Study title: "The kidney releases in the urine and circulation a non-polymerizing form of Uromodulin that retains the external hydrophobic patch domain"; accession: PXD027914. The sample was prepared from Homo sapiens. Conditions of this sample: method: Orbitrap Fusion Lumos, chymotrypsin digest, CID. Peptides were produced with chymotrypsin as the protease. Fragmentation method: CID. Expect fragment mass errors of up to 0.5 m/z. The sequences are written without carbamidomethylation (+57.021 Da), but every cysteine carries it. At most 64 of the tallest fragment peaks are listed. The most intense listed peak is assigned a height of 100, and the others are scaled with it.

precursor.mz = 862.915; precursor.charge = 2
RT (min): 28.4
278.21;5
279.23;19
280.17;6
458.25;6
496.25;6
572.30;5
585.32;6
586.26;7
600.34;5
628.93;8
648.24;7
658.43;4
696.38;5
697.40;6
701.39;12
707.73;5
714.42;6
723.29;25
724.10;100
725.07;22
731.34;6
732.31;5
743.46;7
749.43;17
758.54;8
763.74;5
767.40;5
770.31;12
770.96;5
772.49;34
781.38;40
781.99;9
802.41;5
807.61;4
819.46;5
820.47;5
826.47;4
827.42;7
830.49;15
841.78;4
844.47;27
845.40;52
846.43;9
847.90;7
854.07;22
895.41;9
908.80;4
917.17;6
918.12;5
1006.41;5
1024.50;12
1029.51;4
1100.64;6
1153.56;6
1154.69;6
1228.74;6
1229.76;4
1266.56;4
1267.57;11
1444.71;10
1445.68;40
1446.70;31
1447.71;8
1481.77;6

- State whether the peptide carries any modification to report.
  No reportable modification.

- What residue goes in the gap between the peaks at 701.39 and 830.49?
  Here the gap is 129.10, a match for glutamate (E) with its residue mass of 129.04.

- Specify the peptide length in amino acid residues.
  Residue count: 15.

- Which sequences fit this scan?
  SRSQLEEQAARSAEY
Probability correct: 99%

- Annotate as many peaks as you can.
  696.38 y6; 767.40 y7; 895.41 y8; 1024.50 y9; 1153.56 y10; 1266.56 y11; 1481.77 y13; 819.46 y14++; 572.30 b5; 701.39 b6; 830.49 b7; 1029.51 b9; 1100.64 b10; 772.49 b14++; 749.43 y7-H2O; 1006.41 y9-H2O; 802.41 a7; 1228.74 a11; 854.07 p-H2O++